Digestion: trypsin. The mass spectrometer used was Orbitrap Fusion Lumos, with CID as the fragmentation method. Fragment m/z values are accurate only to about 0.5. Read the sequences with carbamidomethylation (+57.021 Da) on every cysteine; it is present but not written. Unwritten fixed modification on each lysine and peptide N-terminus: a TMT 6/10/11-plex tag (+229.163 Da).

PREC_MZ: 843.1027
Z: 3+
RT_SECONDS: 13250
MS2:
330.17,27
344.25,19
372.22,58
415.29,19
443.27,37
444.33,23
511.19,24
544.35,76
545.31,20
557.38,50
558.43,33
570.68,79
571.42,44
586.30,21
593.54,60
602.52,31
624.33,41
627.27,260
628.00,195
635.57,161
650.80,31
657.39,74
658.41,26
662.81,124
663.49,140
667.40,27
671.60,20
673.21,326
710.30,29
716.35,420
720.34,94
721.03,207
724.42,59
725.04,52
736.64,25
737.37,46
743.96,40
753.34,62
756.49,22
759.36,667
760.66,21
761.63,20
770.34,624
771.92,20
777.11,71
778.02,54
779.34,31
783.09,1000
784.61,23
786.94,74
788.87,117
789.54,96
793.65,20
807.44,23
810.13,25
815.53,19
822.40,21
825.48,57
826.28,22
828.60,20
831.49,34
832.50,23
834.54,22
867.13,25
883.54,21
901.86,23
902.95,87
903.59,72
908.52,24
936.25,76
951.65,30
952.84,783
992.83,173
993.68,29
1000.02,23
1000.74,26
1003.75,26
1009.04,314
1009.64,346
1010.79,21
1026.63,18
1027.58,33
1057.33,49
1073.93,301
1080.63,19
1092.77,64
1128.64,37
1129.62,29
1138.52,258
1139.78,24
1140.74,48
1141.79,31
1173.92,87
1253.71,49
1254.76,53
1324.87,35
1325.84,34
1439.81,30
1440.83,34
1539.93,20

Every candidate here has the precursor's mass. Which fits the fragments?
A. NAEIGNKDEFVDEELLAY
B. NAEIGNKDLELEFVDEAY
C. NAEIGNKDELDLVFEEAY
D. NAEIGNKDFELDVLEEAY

Choice D (NAEIGNKDFELDVLEEAY). Looking at matched b and y ions, we get 16 for A, 15 for B, 18 for C and 23 for D.

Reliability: 0.99
Peaks accounted for: 511.19 y4; 624.33 y5; 1080.63 y9; 992.83 y15(2+); 1092.77 y17(2+); 344.25 b1; 415.29 b2; 544.35 b3; 657.39 b4; 724.42 b9(2+); 788.87 b10(2+); 902.95 b12(2+); 952.84 b13(2+); 1009.04 b14(2+); 1073.93 b15(2+); 1138.52 b16(2+); 1173.92 b17(2+); 662.81 y11-H2O(2+); 545.31 b3 M+1; 658.41 b4 M+1